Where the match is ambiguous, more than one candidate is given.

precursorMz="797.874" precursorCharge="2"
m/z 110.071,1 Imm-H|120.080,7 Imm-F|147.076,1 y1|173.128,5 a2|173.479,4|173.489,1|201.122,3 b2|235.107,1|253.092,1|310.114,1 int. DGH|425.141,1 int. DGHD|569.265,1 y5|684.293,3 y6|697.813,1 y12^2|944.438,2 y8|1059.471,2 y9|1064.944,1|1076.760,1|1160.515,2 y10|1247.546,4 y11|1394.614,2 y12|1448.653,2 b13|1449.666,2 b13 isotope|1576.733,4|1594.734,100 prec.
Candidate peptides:
  SLFSTDFLDGHDLQ: 0.99
Formula: C71H103N17O25
Share of listed intensity explained: 91%
Observed mass: 1593.733 Da
Stretches of unproven order: S1-L2, F7-L8, G10-L13

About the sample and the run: Biological source: Homo sapiens. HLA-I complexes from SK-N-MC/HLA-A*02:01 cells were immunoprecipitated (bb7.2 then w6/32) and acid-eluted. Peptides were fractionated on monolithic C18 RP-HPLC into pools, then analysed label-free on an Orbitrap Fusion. Recorded for this sample: run type: fraction series; strain: SK-N-MC expressing HLA-A*02:01; material: cells; health: Ewing sarcoma; treatment: untreated; extract: HLA class I peptides (bb7.2 immunoprecipitation); fraction: 5. Digestion protocol: none (no protease). Run on Orbitrap Fusion.